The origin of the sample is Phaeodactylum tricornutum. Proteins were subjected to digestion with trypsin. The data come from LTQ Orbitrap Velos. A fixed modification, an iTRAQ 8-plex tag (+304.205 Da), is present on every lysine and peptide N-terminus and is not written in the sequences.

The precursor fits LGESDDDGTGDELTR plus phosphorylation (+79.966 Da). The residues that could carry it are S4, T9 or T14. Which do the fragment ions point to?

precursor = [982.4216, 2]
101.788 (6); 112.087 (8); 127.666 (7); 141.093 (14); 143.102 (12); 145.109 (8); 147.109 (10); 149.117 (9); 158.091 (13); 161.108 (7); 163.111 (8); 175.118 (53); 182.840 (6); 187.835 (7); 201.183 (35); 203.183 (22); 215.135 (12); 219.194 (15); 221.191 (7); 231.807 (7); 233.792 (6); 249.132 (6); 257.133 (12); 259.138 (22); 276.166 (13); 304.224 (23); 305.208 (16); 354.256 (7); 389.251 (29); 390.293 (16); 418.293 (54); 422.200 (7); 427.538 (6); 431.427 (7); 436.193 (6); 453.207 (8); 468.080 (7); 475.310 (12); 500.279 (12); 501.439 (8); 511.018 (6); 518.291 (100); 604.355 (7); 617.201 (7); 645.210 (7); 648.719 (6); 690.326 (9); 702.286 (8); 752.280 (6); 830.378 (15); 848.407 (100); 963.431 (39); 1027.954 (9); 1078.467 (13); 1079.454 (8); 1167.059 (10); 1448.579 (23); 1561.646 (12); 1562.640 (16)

Evidence: y8 at 848.407, y9 at 963.431 and y10 at 1078.467. Fits S4. Does not fit T9. Judged by y4 at 518.291, y8 at 848.407 and y9 at 963.431, the fit is to S4 and not to T14. site: S4 | peptide: LGES(ph)DDDGTGDELTR.

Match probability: 99%
Peak assignments:
* 175.118 = y1
* 276.166 = y2
* 389.251 = y3
* 518.291 = y4
* 690.326 = y6
* 848.407 = y8
* 963.431 = y9
* 1078.467 = y10
* 418.293 = b1
* 475.310 = b2
* 604.355 = b3
* 158.091 = y1-NH3
* 259.138 = y2-NH3
* 500.279 = y4-H2O
* 1448.579 = y14-H3PO4
* 390.293 = a1
* 112.087 = immonium R-NH3